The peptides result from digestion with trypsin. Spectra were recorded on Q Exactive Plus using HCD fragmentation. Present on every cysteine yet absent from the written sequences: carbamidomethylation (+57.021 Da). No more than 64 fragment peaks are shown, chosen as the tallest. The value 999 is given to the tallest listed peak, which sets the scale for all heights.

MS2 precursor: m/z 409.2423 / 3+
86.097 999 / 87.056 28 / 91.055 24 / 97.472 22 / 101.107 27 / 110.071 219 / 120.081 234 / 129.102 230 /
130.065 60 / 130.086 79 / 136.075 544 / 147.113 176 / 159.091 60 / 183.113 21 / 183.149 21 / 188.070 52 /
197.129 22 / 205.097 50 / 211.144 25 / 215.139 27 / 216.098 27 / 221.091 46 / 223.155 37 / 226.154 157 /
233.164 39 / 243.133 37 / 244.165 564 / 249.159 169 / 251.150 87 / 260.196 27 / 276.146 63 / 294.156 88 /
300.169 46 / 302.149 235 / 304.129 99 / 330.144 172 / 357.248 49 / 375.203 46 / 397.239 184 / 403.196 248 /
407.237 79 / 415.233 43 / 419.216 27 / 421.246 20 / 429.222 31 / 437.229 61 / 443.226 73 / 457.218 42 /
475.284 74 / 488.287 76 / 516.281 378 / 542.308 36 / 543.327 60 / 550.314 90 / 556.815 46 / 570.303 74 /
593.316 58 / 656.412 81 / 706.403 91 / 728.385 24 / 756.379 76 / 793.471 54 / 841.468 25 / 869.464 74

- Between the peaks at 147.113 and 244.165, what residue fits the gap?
  Gap: 97.052 | Match: proline (P) | Residue mass: 97.053

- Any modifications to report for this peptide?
  Nope.

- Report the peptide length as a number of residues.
  Length: 10 residues.

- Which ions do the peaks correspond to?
  immonium L/I = 86.097, immonium K = 101.107, immonium H = 110.071, y1-H2O = 129.102, y1-NH3 = 130.086, immonium Y = 136.075, y1 = 147.113, immonium W = 159.091, internal-LP-CO = 183.149, internal-LP = 211.144, internal-YG = 221.091, internal-HL-CO = 223.155, y2-H2O = 226.154, y2 = 244.165, a2 = 249.159, internal-HL = 251.150, internal-GVH = 294.156, internal-LW = 300.169, y3 = 357.248, y6++ = 397.239, internal-GVHL = 407.237, b4-H2O = 415.233, internal-HLW = 437.229, internal-YGVH = 457.218, y8++ = 475.284, a5 = 542.308, y4 = 543.327, internal-HLWL = 550.314, y9++ = 556.815, b5 = 570.303, y5 = 656.412, y6 = 793.471, a7 = 841.468, b7 = 869.464

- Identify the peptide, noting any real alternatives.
  LYGVHLWLPK
Confidence: firm
Competing matches: none found

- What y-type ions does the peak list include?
  y1, y2, y3, y4, y5, y6, y8 and y9.

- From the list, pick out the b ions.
  b5 and b7.

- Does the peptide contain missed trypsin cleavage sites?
  No site was missed.

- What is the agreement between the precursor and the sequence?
  Expected m/z 409.2412; deviation +2.6 ppm.